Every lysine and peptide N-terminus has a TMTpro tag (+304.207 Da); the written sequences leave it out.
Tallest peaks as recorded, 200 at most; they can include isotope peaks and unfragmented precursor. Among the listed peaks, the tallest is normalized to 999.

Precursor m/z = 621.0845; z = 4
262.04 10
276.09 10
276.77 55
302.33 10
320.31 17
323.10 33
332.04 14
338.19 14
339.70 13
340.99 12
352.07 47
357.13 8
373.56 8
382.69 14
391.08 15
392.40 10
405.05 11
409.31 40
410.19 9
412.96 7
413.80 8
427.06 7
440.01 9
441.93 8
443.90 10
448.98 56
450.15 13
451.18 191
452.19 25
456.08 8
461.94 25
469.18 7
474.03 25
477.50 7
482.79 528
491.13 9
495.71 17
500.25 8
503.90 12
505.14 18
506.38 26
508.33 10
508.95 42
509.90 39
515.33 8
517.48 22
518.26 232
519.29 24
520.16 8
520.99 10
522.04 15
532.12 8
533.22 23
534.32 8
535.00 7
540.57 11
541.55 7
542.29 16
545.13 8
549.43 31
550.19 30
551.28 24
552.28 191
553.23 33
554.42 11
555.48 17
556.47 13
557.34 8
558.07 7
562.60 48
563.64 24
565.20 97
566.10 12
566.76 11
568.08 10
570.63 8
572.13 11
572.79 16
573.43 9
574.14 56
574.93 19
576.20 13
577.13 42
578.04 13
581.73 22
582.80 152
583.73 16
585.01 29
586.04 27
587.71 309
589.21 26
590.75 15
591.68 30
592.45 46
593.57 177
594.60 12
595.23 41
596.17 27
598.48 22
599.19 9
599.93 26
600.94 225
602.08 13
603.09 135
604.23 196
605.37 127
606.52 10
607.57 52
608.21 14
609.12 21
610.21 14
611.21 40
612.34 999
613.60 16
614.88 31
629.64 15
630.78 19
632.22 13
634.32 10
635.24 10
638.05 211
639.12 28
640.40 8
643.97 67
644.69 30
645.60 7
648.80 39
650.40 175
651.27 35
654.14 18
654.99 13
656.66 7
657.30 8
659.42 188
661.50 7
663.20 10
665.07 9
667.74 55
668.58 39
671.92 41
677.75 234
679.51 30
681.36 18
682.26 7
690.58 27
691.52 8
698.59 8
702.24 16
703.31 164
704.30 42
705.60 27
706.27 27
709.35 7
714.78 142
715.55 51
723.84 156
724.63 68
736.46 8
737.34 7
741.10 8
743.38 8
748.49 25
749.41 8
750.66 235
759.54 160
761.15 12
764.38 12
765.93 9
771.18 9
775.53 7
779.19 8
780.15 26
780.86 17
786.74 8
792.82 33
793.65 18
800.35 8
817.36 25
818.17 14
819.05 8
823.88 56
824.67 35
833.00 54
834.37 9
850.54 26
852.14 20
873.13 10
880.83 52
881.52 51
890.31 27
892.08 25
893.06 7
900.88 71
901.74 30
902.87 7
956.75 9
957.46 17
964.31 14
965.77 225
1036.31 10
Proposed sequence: VEAVNM(+15.99)AEGIIHDTETK
Chance of being right: 99%
Molecular formula: C94[13C]14H179N23[15N]4O36S; Precursor mass error: +0.4 ppm; Share of listed intensity explained: 37%; Bonds covered: 9 of 16; Precursor neutral mass: 2480.309 Da
Fragment assignments:
- 451.18: y1+
- 452.19: y1+ isotope
- 482.79: y10+++ or b6++
- 518.26: b7++ or y6++
- 533.22: b2+
- 534.32: b2+ isotope
- 552.28: y2+
- 553.23: y2+ isotope
- 582.80: b8++
- 587.71: y13-H2O+++
- 593.57: y13+++
- 604.23: b3+
- 650.40: y15+++ or y9-H2O++
- 659.42: y9++
- 703.31: b4+
- 704.30: b4+ isotope
- 714.78: y10-H2O++
- 723.84: y10++
- 759.54: y11++
- 817.36: b5+
- 818.17: b5+ isotope
- 965.77: b15++ or y15-H2O++

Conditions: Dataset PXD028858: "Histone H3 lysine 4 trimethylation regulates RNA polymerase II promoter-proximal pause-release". Sample: Mus musculus. Experimental condition: strain: E14 embryonic stem cells, DPY30-mAID; material: cells; extract: immunoprecipitate; mixed conditions: vehicle (DMSO) 0 h and auxin 8 h; anti-RNA polymerase II and IgG control pull-downs. Proteins were digested with trypsin. The instrument was Orbitrap Fusion Lumos, and the fragmentation method was CID. Fragment m/z values are accurate only to about 0.5.